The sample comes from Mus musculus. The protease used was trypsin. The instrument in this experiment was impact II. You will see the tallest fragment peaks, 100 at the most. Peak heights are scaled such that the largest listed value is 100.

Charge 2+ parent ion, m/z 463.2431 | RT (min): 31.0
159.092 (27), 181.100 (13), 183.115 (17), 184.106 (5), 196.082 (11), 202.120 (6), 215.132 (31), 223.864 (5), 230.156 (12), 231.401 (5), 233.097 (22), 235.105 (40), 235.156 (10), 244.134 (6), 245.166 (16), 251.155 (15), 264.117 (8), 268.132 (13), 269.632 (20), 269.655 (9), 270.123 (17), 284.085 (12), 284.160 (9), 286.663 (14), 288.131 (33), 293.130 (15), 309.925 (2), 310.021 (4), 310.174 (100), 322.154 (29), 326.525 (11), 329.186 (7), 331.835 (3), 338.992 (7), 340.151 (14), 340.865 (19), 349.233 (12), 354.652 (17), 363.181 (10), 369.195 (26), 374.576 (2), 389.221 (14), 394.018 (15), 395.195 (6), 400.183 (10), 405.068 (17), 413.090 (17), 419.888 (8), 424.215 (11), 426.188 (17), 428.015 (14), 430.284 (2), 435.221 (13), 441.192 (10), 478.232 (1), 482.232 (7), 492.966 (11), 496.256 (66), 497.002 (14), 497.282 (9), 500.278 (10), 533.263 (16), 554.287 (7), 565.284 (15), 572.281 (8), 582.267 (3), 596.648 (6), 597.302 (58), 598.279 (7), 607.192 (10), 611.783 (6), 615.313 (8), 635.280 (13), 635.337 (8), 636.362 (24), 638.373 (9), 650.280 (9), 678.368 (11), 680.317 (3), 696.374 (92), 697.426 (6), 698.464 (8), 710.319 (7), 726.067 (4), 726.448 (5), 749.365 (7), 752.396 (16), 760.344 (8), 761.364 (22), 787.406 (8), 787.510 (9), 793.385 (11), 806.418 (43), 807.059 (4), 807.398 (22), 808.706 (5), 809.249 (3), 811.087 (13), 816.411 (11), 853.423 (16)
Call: TQVTWYK
Posterior probability: 0.90
Also possible: none
Molecular formula: C44H64N10O12 | Calculated monoisotopic mass: 924.4705 Da | Precursor error: +1.2 ppm | Matched intensity: 31% | Bonds covered: 4 of 6 | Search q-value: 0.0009 | Protein: Basement membrane-specific heparan sulfate proteoglycan core protein (Hspg2, E9PZ16) | Protein positions: 2079-2085 | Organism: Mus musculus | Precursor neutral mass: 924.472 Da
Fragment annotation: 310.174 = y2, 496.256 = y3, 597.302 = y4, 696.374 = y5, 329.186 = b3, 678.368 = y5-H2O, 806.418 = y6-H2O, 807.398 = y6-NH3, 761.364 = b6-H2O, 202.120 = a2, 159.092 = imm. W